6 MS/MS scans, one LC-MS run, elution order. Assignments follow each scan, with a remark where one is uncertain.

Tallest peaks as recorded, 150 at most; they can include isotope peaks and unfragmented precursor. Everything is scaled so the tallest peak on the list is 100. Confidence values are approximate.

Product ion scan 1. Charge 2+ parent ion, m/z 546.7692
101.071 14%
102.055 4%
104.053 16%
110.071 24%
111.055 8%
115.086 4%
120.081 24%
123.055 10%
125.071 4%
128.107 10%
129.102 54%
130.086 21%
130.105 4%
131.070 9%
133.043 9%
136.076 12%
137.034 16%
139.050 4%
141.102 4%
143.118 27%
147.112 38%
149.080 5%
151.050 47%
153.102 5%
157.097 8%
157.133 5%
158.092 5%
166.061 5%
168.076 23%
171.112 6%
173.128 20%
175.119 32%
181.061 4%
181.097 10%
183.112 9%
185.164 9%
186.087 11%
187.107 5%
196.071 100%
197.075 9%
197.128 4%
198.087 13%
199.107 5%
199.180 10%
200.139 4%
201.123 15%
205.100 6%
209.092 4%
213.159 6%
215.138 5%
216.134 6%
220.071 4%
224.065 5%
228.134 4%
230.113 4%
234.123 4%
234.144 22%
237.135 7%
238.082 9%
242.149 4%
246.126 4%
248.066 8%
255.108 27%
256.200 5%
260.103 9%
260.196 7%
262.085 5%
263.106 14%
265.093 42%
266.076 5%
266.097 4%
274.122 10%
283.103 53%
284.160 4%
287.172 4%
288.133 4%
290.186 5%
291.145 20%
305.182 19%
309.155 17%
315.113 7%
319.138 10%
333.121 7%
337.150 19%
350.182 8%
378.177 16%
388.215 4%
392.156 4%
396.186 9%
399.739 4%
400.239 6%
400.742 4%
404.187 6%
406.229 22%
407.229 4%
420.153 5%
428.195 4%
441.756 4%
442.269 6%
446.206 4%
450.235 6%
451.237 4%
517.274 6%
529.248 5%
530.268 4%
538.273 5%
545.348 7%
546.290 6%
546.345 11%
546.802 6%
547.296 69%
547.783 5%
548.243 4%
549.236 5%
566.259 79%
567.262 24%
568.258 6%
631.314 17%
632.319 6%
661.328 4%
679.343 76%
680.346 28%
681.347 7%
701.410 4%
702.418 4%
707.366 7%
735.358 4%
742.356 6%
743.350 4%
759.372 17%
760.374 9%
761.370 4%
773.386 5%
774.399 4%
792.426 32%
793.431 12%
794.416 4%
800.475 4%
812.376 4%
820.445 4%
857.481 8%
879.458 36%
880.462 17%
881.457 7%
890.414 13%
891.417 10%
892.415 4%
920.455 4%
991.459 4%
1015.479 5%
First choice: (ac)-NGSLIC(cam)TASK
Estimated confidence: 0.99
Other contenders: none
Modified residues: acetylation on the N-terminus and carbamidomethylation on C6; Mass error: -3.9 ppm; From protein: Coronin-1C (CORO1C, Q9ULV4); Position in protein: 185-194; Measured neutral mass: 1091.524 Da; Order not fixed by the main ion series: N1-G2
Identified fragments: y(1)-H2O at 129.102 | y(1)-NH3 at 130.086 | y(1)-H2O M+1 at 130.105 | imm. C(cam) at 133.043 | y(1) at 147.112 | a(2) at 186.087 | b(2)-H2O at 196.071 | b(2)-H2O M+1 at 197.075 | y(2)-H2O at 216.134 | y(2) at 234.144 | b(3)-H2O at 283.103 | y(3)-H2O at 287.172 | y(3) at 305.182 | internal C(cam)TA-H2O at 315.113 | internal C(cam)TA at 333.121 | y(4)-H2O at 388.215 | b(4)-H2O at 396.186 | y(4) at 406.229 | y(4) M+1 at 407.229 | internal C(cam)TAS at 420.153 | internal IC(cam)TA at 446.206 | y(5)-NH3 at 549.236 | y(5) at 566.259 | y(5) M+1 at 567.262 | y(6)-H2O at 661.328 | y(6) at 679.343 | y(6) M+1 at 680.346 | y(6) M+2 at 681.347 | y(7) at 792.426 | y(7) M+1 at 793.431 | y(8) at 879.458 | y(8) M+1 at 880.462

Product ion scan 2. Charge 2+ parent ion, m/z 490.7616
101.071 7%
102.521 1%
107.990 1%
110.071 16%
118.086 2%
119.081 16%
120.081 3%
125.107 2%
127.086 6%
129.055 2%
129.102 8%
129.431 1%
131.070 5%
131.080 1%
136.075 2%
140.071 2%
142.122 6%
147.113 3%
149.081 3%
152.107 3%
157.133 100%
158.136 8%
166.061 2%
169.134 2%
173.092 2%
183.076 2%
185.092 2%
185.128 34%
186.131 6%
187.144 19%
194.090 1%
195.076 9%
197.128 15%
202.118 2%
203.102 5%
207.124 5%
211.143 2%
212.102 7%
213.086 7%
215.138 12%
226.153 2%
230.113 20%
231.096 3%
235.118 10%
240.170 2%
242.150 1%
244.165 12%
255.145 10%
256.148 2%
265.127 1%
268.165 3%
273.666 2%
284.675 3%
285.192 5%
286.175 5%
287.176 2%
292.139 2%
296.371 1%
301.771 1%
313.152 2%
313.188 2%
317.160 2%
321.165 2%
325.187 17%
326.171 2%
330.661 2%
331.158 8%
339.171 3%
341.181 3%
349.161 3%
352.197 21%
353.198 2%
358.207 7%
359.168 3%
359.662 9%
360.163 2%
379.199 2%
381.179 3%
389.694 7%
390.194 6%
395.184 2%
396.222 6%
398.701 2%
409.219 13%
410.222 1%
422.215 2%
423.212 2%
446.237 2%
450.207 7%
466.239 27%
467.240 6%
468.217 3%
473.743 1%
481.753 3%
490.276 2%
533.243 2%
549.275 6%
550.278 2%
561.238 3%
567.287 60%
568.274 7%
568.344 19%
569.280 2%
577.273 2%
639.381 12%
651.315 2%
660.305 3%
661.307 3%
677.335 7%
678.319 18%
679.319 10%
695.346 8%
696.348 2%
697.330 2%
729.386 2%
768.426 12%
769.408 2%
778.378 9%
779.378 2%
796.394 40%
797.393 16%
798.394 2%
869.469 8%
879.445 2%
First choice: ALTQTGGPHV
Estimated confidence: 0.99
Other contenders: none
Modified residues: none; Mass error: -0.0 ppm; From protein: Filamin-A (FLNA, P21333); Position in protein: 1284-1293; Measured neutral mass: 979.509 Da; Order not fixed by the main ion series: A1-L2
Identified fragments: imm. Q at 101.071 | imm. H at 110.071 | y(1) at 118.086 | a(2) at 157.133 | a(2) M+1 at 158.136 | b(2) at 185.128 | b(2) M+1 at 186.131 | internal LT-CO at 187.144 | internal LT-H2O at 197.128 | internal TQ-CO at 202.118 | internal PH-CO at 207.124 | internal GGP at 212.102 | internal LT at 215.138 | internal TQ at 230.113 | internal PH at 235.118 | y(2) at 255.145 | y(2) M+1 at 256.148 | b(3)-H2O at 268.165 | b(3) at 286.175 | b(3) M+1 at 287.176 | internal GPH at 292.139 | internal TGGP at 313.152 | internal TQT at 331.158 | y(7)-H2O++ at 339.171 | internal GGPH at 349.161 | y(3) at 352.197 | y(3) M+1 at 353.198 | y(8)-H2O++ at 389.694 | y(8)-H2O++ M+1 at 390.194 | b(4)-H2O at 396.222 | y(8)++ at 398.701 | y(4) at 409.219 | y(4) M+1 at 410.222 | b(9)-H2O++ at 423.212 | y(9)-H2O++ at 446.237 | y(5) at 466.239 | y(5) M+1 at 467.240 | precursor-H2O++ at 481.753 | y(6)-H2O at 549.275 | y(6)-H2O M+1 at 550.278 | y(6) at 567.287 | y(7)-H2O at 677.335 | y(7)-NH3 at 678.319 | y(7)-NH3 M+1 at 679.319 | y(7) at 695.346 | y(7) M+1 at 696.348 | y(8)-H2O at 778.378 | y(8)-H2O M+1 at 779.378 | y(8) at 796.394 | y(8) M+1 at 797.393 | y(8) M+2 at 798.394

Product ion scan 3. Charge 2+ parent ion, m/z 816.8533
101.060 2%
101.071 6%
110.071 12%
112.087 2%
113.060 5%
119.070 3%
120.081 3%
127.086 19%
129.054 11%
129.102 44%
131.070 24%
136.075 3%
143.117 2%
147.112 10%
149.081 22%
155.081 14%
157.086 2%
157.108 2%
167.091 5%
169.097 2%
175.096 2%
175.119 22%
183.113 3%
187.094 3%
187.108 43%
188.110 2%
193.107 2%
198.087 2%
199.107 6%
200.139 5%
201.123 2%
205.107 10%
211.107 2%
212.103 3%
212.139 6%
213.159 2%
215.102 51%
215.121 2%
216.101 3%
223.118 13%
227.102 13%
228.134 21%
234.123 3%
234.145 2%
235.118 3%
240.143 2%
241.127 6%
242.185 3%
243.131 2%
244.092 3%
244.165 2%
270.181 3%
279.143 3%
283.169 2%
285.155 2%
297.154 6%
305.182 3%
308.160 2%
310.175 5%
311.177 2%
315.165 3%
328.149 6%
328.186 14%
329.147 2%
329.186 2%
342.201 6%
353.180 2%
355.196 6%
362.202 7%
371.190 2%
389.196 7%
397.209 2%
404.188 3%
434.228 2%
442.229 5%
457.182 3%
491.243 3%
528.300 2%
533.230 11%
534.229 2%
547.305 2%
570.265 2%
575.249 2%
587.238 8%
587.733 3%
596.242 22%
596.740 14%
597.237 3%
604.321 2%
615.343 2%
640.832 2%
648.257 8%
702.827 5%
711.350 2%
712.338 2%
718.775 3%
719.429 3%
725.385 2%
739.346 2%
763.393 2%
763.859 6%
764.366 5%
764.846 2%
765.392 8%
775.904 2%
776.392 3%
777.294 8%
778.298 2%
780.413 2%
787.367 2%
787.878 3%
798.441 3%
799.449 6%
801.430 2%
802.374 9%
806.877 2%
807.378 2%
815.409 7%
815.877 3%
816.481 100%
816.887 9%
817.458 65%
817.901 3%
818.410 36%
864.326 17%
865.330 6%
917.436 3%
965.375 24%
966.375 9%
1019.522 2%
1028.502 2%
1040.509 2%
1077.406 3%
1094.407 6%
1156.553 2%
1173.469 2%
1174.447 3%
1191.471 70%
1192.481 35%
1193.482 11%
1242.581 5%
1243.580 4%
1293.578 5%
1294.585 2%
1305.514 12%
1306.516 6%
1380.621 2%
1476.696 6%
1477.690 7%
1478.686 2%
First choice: DVLNPETSEDENDR
Estimated confidence: 0.99
Other contenders: none
Modified residues: none; Mass error: +0.6 ppm; From protein: Myb-binding protein 1A (MYBBP1A, Q9BQG0); Position in protein: 691-704; Measured neutral mass: 1631.692 Da; Order not fixed by the main ion series: D1-V2, P5-E6, N12-D13
Identified fragments: imm. R-NH3 at 112.087 | y(1)-H2O at 157.108 | y(1) at 175.119 | a(2) at 187.108 | a(2) M+1 at 188.110 | internal PE-CO at 199.107 | internal LN-CO at 200.139 | internal NP at 212.103 | internal VL at 213.159 | b(2) at 215.102 | internal PE at 227.102 | internal LN at 228.134 | internal EN at 244.092 | b(3)-H2O at 310.175 | b(3)-H2O M+1 at 311.177 | internal PET at 328.149 | b(3) at 328.186 | b(3) M+1 at 329.186 | y(3) at 404.188 | b(4) at 442.229 | y(4) at 533.230 | y(4) M+1 at 534.229 | y(10)-H2O++ at 587.238 | y(10)++ at 596.242 | y(10)++ M+1 at 596.740 | y(10)++ M+2 at 597.237 | y(5) at 648.257 | y(6) at 777.294 | y(6) M+1 at 778.298 | y(7) at 864.326 | y(7) M+1 at 865.330 | y(8) at 965.375 | y(8) M+1 at 966.375 | y(10)-H2O at 1173.469 | y(10)-NH3 at 1174.447 | y(10) at 1191.471 | y(10) M+1 at 1192.481 | y(10) M+2 at 1193.482 | y(11) at 1305.514 | y(11) M+1 at 1306.516

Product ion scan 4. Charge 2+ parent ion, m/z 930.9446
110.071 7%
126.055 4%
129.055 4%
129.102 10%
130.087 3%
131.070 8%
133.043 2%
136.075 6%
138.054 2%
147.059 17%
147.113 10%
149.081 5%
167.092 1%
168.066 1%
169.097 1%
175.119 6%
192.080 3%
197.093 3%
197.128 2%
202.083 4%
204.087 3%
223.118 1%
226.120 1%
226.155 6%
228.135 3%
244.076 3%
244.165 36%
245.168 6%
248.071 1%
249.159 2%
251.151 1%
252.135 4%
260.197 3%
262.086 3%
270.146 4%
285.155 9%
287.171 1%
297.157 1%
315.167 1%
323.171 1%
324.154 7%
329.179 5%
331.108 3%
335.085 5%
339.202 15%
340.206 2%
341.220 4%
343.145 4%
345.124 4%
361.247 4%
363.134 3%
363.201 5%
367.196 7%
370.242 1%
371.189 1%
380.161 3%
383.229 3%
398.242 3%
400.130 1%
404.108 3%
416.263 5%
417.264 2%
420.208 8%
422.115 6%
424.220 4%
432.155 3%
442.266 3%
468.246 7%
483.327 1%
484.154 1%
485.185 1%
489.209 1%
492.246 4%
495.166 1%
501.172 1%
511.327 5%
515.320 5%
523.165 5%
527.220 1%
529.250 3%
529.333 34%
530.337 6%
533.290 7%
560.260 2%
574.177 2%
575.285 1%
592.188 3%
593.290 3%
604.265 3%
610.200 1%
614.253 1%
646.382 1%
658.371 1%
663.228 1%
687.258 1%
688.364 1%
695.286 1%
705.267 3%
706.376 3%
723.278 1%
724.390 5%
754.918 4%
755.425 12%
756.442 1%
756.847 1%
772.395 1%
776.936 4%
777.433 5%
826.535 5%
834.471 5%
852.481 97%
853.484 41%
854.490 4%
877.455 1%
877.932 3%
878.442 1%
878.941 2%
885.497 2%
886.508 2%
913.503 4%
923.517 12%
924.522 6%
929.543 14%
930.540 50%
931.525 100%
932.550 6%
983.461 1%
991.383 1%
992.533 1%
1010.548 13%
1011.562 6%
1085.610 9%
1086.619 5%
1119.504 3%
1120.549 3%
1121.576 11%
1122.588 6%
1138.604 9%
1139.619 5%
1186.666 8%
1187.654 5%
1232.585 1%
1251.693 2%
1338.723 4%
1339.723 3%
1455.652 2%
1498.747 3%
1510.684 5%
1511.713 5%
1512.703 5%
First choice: (carb)-TSMC(cam)SIQSAPPEPATLK
Estimated confidence: 0.99
Other contenders: none
Modified residues: carbamylation on the N-terminus and carbamidomethylation on C4; Mass error: -0.6 ppm; From protein: Calpastatin (CAST, P20810); Position in protein: 410-426; Measured neutral mass: 1859.875 Da; Order not fixed by the main ion series: T1-M3, P13-A14
Identified fragments: y(1)-H2O at 129.102 | y(1)-NH3 at 130.087 | imm. C(cam) at 133.043 | y(1) at 147.113 | internal PAT-H2O at 252.135 | y(2) at 260.197 | internal PAT at 270.146 | internal PPE at 324.154 | internal SIQ at 329.179 | b(3)-H2O at 345.124 | y(3) at 361.247 | b(3) at 363.134 | internal PATL at 383.229 | internal C(cam)SIQ at 489.209 | internal PPEPA at 492.246 | a(4) at 495.166 | y(5)-H2O at 511.327 | b(4) at 523.165 | y(5) at 529.333 | y(5) M+1 at 530.337 | b(5)-H2O at 592.188 | internal PPEPAT at 593.290 | b(5) at 610.200 | y(6) at 658.371 | a(6) at 695.286 | b(6)-H2O at 705.267 | b(6) at 723.278 | y(7) at 755.425 | y(8)-H2O at 834.471 | y(8) at 852.481 | y(8) M+1 at 853.484 | y(8) M+2 at 854.490 | y(9) at 923.517 | y(9) M+1 at 924.522 | y(10)-H2O at 992.533 | y(10) at 1010.548 | y(11)-NH3 at 1121.576 | y(11)-NH3 M+1 at 1122.588 | y(11) at 1138.604 | y(12) at 1251.693 | y(13) at 1338.723 | y(13) M+1 at 1339.723 | y(14) at 1498.747

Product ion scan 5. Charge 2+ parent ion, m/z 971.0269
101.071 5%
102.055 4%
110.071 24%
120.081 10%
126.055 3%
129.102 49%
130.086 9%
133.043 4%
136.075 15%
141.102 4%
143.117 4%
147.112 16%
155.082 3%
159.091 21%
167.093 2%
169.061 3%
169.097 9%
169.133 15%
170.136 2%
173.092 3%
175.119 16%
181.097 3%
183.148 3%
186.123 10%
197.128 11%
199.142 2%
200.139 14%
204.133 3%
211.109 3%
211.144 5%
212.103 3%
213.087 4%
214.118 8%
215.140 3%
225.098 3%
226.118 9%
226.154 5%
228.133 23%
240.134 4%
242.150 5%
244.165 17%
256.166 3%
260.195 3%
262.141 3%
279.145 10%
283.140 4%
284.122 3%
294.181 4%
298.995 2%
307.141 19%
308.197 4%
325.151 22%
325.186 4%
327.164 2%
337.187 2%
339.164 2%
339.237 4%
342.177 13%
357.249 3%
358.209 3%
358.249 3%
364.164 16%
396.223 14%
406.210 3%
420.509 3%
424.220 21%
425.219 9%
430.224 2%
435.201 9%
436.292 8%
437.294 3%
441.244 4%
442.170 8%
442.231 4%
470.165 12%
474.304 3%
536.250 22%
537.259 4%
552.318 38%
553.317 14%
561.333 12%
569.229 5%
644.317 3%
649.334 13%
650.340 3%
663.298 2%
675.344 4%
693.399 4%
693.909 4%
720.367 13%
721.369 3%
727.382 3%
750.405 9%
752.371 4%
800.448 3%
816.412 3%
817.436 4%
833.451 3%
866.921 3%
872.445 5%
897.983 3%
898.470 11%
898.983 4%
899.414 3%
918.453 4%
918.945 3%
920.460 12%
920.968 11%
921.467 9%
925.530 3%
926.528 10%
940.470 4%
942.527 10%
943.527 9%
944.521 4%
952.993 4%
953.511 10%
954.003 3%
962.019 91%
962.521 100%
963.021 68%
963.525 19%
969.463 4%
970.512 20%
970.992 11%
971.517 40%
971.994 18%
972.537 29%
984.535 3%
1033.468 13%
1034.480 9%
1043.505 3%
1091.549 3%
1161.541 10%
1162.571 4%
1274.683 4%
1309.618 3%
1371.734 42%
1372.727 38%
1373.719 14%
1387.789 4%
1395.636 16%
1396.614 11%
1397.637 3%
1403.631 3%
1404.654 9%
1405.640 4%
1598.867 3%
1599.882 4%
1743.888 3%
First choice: (ac)-KGDVKPLAEQIAITAGC(cam)K
Estimated confidence: 0.65
Other contenders: K(ac)GDVKPLAEQIAITAGC(cam)K, 0.30
From protein: Liver carboxylesterase 1 (CES1, P23141); Position in protein: 258-275; Measured neutral mass: 1940.039 Da
Identified fragments (top candidate): imm. Q at 101.071 | imm. E at 102.055 | y(1)-H2O at 129.102 | y(1)-NH3 at 130.086 | imm. C(cam) at 133.043 | a(1) at 143.117 | y(1) at 147.112 | internal TA-H2O at 155.082 | internal TA at 173.092 | internal PL-CO at 183.148 | internal IT-H2O at 197.128 | a(2) at 200.139 | b(2)-NH3 at 211.109 | internal PL at 211.144 | internal IT at 215.140 | internal KP at 226.154 | b(2) at 228.133 | internal QI at 242.150 | y(2) at 307.141 | b(3)-H2O at 325.151 | internal KPL at 339.237 | y(3) at 364.164 | b(4)-H2O at 424.220 | b(4)-H2O M+1 at 425.219 | y(4) at 435.201 | b(4) at 442.231 | y(5) at 536.250 | y(10)-NH3++ at 537.259 | b(5)-H2O at 552.318 | b(5)-H2O M+1 at 553.317 | y(6) at 649.334 | y(6) M+1 at 650.340 | y(7) at 720.367 | y(7) M+1 at 721.369 | y(14)++ at 750.405 | y(8)-NH3 at 816.412 | y(8) at 833.451 | b(17)++ at 897.983 | precursor-H2O++ at 962.019 | precursor-H2O++ M+1 at 962.521 | precursor-H2O++ M+2 at 963.021 | precursor-H2O++ M+3 at 963.525 | b(10)-NH3 at 1091.549 | y(12) at 1274.683 | y(13) at 1371.734 | y(13) M+1 at 1372.727 | y(13) M+2 at 1373.719 | b(13)-H2O at 1387.789 | y(15) at 1598.867 | y(15) M+1 at 1599.882

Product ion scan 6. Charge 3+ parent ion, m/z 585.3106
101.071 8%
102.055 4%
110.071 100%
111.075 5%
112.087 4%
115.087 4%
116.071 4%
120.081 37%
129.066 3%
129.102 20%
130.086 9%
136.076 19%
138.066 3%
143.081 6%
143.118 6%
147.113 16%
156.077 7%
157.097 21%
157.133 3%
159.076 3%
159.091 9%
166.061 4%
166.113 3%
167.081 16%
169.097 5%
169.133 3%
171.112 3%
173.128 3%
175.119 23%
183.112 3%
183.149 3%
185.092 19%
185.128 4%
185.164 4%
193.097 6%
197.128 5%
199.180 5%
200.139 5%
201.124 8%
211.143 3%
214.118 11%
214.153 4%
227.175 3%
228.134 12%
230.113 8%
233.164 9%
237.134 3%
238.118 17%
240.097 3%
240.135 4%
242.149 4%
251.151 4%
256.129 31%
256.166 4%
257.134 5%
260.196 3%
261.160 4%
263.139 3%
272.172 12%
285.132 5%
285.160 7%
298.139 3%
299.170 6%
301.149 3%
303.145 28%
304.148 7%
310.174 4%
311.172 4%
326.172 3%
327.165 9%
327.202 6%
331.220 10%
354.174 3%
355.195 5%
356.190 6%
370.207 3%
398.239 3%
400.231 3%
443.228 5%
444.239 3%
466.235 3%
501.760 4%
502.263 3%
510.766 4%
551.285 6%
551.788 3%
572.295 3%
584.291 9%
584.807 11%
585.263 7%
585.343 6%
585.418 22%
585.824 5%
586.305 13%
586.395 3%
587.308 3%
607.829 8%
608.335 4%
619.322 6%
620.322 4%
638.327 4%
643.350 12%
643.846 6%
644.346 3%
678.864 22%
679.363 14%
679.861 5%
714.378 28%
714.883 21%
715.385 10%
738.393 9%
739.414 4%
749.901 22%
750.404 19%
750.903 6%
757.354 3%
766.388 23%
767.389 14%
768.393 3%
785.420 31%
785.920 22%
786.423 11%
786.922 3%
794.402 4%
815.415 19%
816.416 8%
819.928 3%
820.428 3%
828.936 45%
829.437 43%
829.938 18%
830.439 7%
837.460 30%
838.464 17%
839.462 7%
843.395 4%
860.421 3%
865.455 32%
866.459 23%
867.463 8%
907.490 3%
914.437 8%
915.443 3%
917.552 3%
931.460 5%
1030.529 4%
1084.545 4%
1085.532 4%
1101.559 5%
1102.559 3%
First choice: PSAAAAAIAVAAAEEERR
Estimated confidence: 0.99
Other contenders: none
Modified residues: none; Mass error: -1.1 ppm; From protein: U3 small nucleolar RNA-associated protein 18 homolog (UTP18, Q9Y5J1); Position in protein: 54-71; Measured neutral mass: 1752.910 Da; Order not fixed by the main ion series: A12-E16
Identified fragments: imm. E at 102.055 | imm. R-NH3 at 112.087 | a(2) at 157.097 | y(2)++ at 166.113 | b(2)-H2O at 167.081 | y(1) at 175.119 | b(2) at 185.092 | internal AAA at 214.118 | a(3) at 228.134 | internal SAA at 230.113 | b(3)-H2O at 238.118 | internal AVA at 242.149 | b(3) at 256.129 | internal AAI at 256.166 | b(3) M+1 at 257.134 | a(4) at 299.170 | internal SAAA at 301.149 | b(4) at 327.165 | internal AAAI at 327.202 | y(2) at 331.220 | y(8)++ at 466.235 | y(10)++ at 551.285 | y(10)++ M+1 at 551.788 | y(11)++ at 607.829 | y(11)++ M+1 at 608.335 | y(12)++ at 643.350 | y(12)++ M+1 at 643.846 | y(12)++ M+2 at 644.346 | y(13)++ at 678.864 | y(13)++ M+1 at 679.363 | y(13)++ M+2 at 679.861 | y(14)++ at 714.378 | y(14)++ M+1 at 714.883 | y(14)++ M+2 at 715.385 | y(15)++ at 749.901 | y(15)++ M+1 at 750.404 | y(15)++ M+2 at 750.903 | y(16)++ at 785.420 | y(16)++ M+1 at 785.920 | y(16)++ M+2 at 786.423 | y(16)++ M+3 at 786.922 | y(17)-H2O++ at 819.928 | y(17)-H2O++ M+1 at 820.428 | y(17)++ at 828.936 | y(17)++ M+1 at 829.437 | y(17)++ M+2 at 829.938 | y(17)++ M+3 at 830.439 | y(7)-NH3 at 843.395 | y(7) at 860.421 | y(8)-NH3 at 914.437 | y(8)-NH3 M+1 at 915.443 | y(8) at 931.460 | y(9) at 1030.529 | y(10)-NH3 at 1084.545 | y(10) at 1101.559 | y(10) M+1 at 1102.559

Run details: Species: Homo sapiens. Sample details: run type: fraction series; strain: MHCC97H; material: cells; health: hepatocellular carcinoma; method: Q Exactive, data-dependent LC-MS/MS. Fragmentation = HCD.